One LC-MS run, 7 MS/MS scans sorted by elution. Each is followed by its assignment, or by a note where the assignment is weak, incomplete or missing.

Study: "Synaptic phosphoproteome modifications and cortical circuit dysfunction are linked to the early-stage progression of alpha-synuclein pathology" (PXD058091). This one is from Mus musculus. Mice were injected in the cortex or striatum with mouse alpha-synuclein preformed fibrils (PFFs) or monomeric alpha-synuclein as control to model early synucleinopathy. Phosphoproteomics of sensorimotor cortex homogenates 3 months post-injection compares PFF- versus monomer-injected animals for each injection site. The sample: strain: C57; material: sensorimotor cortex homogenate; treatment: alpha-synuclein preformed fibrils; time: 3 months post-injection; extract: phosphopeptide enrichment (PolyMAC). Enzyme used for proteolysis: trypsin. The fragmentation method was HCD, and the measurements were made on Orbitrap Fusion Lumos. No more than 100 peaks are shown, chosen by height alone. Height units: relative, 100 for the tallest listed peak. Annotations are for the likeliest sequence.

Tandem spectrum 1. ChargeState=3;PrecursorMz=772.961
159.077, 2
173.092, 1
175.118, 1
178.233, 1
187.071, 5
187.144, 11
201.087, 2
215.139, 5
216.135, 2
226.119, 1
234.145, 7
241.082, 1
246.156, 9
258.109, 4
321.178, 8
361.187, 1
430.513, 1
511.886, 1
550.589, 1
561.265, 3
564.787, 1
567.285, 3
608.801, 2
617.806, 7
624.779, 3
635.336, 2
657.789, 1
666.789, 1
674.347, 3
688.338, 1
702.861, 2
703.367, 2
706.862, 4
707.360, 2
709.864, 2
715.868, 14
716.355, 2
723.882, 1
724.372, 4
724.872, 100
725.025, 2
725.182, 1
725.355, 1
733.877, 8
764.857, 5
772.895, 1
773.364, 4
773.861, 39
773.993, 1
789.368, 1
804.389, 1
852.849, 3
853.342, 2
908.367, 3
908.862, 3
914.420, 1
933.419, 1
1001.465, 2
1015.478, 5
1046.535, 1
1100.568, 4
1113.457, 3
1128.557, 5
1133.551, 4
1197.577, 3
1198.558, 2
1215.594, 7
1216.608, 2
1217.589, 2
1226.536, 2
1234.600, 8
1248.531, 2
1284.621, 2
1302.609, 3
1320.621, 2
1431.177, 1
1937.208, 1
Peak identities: y_1 175.118, y_2 246.156, y_3 361.187, y_5 561.265, y_7 804.389, y_8 933.419, y_11 1248.531, y_11 2+ 624.779, b_2 187.071, b_3 258.109, y_15-H3PO4 2+ 852.849, a_2 159.077
First choice: GEAEQS[+79.9663]EEEGEEEDKAEDAR (prob. 0.90)
Calculated mass: 2315.8551 Da
Intensity explained: 9%
Backbone bonds with an ion: 9 of 19
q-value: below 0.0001

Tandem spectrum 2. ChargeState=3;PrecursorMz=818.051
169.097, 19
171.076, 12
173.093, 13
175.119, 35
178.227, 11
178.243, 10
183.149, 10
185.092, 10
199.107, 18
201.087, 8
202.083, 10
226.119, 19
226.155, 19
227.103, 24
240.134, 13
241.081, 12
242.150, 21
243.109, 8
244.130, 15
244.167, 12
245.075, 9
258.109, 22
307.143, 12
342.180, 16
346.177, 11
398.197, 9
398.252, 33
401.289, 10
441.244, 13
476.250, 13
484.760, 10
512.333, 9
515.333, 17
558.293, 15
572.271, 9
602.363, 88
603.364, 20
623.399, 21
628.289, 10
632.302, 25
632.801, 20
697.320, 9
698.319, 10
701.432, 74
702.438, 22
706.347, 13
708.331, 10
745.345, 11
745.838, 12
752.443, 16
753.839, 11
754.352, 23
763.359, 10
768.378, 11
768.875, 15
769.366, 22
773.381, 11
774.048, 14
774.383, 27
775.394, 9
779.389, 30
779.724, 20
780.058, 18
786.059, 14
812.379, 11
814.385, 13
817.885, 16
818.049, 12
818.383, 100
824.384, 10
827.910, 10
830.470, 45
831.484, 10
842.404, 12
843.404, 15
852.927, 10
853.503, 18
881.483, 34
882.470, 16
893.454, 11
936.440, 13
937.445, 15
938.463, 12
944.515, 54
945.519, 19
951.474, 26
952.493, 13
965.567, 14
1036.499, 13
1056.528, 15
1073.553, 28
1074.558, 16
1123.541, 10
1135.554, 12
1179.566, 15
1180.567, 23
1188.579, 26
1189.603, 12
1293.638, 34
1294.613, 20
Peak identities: y_1 175.119, y_3 401.289, y_4 515.333, y_5 602.363, y_6 701.432, y_7 830.470, y_8 944.515, y_9 1073.553, y_10 1188.579, b_2 242.150, b_3 398.252, b_5 623.399, b_6 752.443, b_7 881.483, b_7 2+ 441.244, b_8 2+ 484.760, y_9-NH3 1056.528, b_8-NH3 951.474, b_8-NH3 2+ 476.250, parent-NH3 3+ 812.379, parent 3+ 818.049, y_5 13C 603.364, y_6 13C 702.438, y_8 13C 945.519, y_9 13C 1074.558
First choice: LQRPKEESS[+79.9663]EDENEVSNILR (prob. 0.85) or LQRPKEES[+79.9663]SEDENEVSNILR (prob. 0.10)
Localization is not certain.
Calculated mass: 2451.1279 Da
Intensity explained: 37%
Backbone bonds with an ion: 15 of 19
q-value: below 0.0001

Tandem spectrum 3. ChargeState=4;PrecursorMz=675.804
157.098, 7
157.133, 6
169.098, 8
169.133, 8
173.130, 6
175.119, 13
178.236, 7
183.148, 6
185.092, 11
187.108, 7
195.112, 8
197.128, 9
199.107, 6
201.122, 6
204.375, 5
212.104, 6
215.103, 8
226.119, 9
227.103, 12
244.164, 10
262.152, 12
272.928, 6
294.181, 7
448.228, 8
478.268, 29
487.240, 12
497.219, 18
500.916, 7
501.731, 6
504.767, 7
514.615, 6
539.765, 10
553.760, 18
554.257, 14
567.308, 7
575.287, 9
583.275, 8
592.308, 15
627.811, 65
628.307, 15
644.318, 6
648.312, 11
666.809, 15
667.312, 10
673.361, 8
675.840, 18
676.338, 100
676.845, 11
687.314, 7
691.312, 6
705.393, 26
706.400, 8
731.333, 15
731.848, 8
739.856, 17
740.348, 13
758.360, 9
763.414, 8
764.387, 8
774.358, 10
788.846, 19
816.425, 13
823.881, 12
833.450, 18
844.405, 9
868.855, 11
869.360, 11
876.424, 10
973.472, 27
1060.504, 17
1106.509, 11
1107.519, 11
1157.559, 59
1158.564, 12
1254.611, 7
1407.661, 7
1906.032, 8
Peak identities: y_2 294.181, y_4 478.268, y_5 592.308, y_6 705.393, y_7 833.450, b_7 2+ 497.219, b_8 1106.509, b_8 2+ 553.760, b_10 2+ 666.809, b_11 2+ 731.333, b_12 2+ 788.846, b_13 2+ 868.855, y_5-NH3 575.287, y_7-NH3 816.425, b_7-H3PO4 2+ 448.228, b_8-H3PO4 2+ 504.767, b_12-H3PO4 2+ 739.856, b_8 2+ 13C 554.257, b_10 2+ 13C 667.312, y_6 13C 706.400, b_13 2+ 13C 869.360, b_8 13C 1107.519
First choice: ERRQS[+79.9663]QQLPEEDC[+57.0215]MQLNPSFK (prob. 0.99)
Calculated mass: 2699.1833 Da
Intensity explained: 30%
Backbone bonds with an ion: 11 of 20
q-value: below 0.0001

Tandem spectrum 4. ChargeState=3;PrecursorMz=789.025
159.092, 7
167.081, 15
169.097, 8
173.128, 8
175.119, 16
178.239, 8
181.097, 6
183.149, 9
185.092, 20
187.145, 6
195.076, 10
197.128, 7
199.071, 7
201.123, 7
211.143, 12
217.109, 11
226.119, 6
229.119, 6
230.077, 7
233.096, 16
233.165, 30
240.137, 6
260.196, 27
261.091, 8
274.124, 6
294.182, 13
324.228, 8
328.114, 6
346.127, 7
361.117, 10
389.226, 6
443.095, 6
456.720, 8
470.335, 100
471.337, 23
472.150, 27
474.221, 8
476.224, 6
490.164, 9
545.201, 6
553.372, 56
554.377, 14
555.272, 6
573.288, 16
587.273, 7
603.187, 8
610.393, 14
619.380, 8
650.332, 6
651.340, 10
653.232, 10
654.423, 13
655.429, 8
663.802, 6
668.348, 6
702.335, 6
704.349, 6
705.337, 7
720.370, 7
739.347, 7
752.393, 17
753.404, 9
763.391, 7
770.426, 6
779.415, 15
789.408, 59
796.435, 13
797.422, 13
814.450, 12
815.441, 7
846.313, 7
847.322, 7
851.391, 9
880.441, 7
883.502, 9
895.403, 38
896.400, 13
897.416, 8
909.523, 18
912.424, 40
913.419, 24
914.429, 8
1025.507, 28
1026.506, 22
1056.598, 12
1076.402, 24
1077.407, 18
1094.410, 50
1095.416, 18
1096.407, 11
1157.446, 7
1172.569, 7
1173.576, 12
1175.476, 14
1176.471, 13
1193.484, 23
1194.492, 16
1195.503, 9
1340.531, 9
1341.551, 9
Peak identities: y_2 260.196, y_3 2+ 187.145, y_4 470.335, y_5 651.340, y_6 752.393, y_7 912.424, y_7 2+ 456.720, y_8 1025.507, y_9 1172.569, b_2 261.091, b_4 490.164, b_9 1094.410, b_10 1193.484, b_11 1340.531, y_5-H3PO4 553.372, y_6-H3PO4 654.423, y_7-H3PO4 814.450, y_7-NH3 895.403, b_4-H2O 472.150, b_5-H2O 603.187, b_7-H2O 846.313, b_9-H2O 1076.402, b_10-H2O 1175.476, a_2 233.096, int PL-CO 183.149, int EV-CO 201.123, int PL 211.143, int EV 229.119, int ND 230.077, int IC[+57.0215] 274.124, int PLL 324.228, int MND 361.117, int C[+57.0215]TT[+79.9663] 443.095, int KDTE 474.221, y_4 13C 471.337, y_5-H3PO4 13C 554.377, y_6-H3PO4 13C 655.429, b_7-H2O 13C 847.322, y_7-NH3 13C 896.400, y_8 13C 1026.506, b_9-H2O 13C 1077.407, b_9 13C 1095.416, b_10-H2O 13C 1176.471, b_10 13C 1194.492, b_10 13C2 1195.503
First choice: EMNDMKDTEVFIC[+57.0215]TT[+79.9663]PLLK (prob. 0.98)
Calculated mass: 2364.0453 Da
Intensity explained: 58%
Backbone bonds with an ion: 11 of 18
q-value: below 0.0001

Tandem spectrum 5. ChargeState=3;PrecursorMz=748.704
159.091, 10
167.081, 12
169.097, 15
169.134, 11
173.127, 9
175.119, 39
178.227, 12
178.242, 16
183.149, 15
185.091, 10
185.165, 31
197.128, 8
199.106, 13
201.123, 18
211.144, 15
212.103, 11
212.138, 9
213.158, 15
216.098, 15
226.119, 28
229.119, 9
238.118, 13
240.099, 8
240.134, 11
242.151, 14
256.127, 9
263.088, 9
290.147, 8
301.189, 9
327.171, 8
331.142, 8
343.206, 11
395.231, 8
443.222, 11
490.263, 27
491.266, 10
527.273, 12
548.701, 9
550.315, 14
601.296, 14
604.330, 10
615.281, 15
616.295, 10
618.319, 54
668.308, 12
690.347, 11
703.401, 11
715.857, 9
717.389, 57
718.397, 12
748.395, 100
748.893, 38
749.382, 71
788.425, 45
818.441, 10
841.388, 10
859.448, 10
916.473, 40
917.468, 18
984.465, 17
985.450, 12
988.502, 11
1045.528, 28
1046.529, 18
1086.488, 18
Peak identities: y_1 175.119, y_2 290.147, y_4 490.263, y_5 618.319, y_6 717.389, y_7 788.425, y_8 916.473, y_9 1045.528, b_2 213.158, b_9 1086.488, y_5-NH3 601.296, b_6-H2O 2+ 343.206, b_9-H3PO4 988.502, a_2 185.165, int SL-CO 173.127, int SL 201.123, int TN 216.098, int LD 229.119, y_4 13C 491.266, y_6 13C 718.397, y_9 13C 1046.529
First choice: VLTNFKS[+79.9663]SEIEQAVQSLDR (prob. 0.45) or VLT[+79.9663]NFKSSEIEQAVQSLDR (prob. 0.30) or VLTNFKSS[+79.9663]EIEQAVQSLDR (prob. 0.20)
Localization is not certain.

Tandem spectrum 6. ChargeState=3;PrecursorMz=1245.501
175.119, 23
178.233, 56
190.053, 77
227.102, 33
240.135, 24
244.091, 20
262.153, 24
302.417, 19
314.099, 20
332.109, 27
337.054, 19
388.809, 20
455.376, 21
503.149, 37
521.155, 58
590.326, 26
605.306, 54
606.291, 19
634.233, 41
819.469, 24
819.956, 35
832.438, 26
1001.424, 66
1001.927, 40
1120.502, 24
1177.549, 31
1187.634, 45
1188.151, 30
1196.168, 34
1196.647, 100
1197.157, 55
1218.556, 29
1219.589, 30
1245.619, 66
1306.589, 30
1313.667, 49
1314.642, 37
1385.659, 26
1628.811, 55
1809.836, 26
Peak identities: y_5 590.326, y_7 832.438, y_10 1177.549, y_11 1306.589, b_1 190.053, b_4 521.155, b_5 634.233, y_18-H3PO4 2+ 1001.424, b_4-H2O 503.149, int DTD-H2O 314.099, int DTD 332.109, y_18-H3PO4 2+ 13C 1001.927
First choice: [+42.0106]-M[+15.9949]DTDLYDEFGNYIGPELDS[+79.9663]DEDDDELGRETK (prob. 0.85)
Calculated mass: 3733.4662 Da
Intensity explained: 32%
Backbone bonds with an ion: 7 of 30

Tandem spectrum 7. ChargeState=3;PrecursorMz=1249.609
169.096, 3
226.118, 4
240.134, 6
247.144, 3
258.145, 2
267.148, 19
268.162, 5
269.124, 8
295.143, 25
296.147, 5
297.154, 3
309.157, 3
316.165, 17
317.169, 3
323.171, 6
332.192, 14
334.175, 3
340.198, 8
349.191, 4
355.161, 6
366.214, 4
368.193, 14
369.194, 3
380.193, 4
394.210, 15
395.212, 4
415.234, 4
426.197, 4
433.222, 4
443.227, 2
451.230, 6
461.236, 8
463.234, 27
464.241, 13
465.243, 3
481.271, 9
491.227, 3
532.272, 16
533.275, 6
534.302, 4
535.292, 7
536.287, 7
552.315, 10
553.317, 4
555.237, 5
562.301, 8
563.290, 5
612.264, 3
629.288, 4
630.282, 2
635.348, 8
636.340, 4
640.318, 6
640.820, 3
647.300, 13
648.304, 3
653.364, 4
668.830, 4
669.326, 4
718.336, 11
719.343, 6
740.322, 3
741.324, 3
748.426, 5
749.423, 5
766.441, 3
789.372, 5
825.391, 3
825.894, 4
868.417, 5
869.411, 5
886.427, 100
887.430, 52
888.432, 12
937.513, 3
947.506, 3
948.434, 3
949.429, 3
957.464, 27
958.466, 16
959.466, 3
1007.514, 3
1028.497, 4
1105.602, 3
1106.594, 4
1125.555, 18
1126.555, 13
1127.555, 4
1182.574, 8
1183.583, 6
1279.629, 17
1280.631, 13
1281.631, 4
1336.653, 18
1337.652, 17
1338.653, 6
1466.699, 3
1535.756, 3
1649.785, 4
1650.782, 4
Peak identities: y_3 332.192, y_4 461.236, y_5 532.272, y_6 647.300, y_7 718.336, y_8 789.372, y_9 886.427, y_10 957.464, y_11 1028.497, y_12 1125.555, y_13 1182.574, y_14 1279.629, y_14 2+ 640.318, y_15 1336.653, y_15 2+ 668.830, y_18 1649.785, y_18 2+ 825.391, b_2 295.143, b_3 394.210, b_9 947.506, y_2-NH3 258.145, y_4-H2O 443.227, y_6-H2O 629.288, y_9-H2O 868.417, b_4-H2O 463.234, b_5-H2O 562.301, a_2 267.148, a_3 366.214, int PA 169.096, int GPA 226.118, int PAA 240.134, int FV 247.144, int PGN 269.124, int GPAA 297.154, int GPGP 309.157, int FVS-H2O 316.165, int PGPA 323.171, int FVS 334.175, int PAAD 355.161, int VPGN 368.193, int PAADA 426.197, int PGNVLA 552.315, int PAADAE 555.237, b_2 13C 296.147, int FVS-H2O 13C 317.169, int VPGN 13C 369.194, b_3 13C 395.212, b_4-H2O 13C 464.241, b_4-H2O 13C2 465.243, y_5 13C 533.275, int PGNVLA 13C 553.317, y_14 2+ 13C 640.820, y_6 13C 648.304, y_15 2+ 13C 669.326, y_7 13C 719.343, y_18 2+ 13C 825.894, y_9 13C 887.430, y_9 13C2 888.432, y_10 13C 958.466, y_10 13C2 959.466, y_12 13C 1126.555, y_12 13C2 1127.555, y_13 13C 1183.583, y_14 13C 1280.631, y_14 13C2 1281.631, y_15 13C 1337.652, y_15 13C2 1338.653, y_18 13C 1650.782
First choice: FFVSVPGNVLATLNGSVLDS[+79.9663]PSEGPGPAAPAADAEGQK (prob. 0.40) or FFVSVPGNVLATLNGS[+79.9663]VLDSPSEGPGPAAPAADAEGQK (prob. 0.25) or FFVSVPGNVLAT[+79.9663]LNGSVLDSPSEGPGPAAPAADAEGQK (prob. 0.20)
Localization is not certain.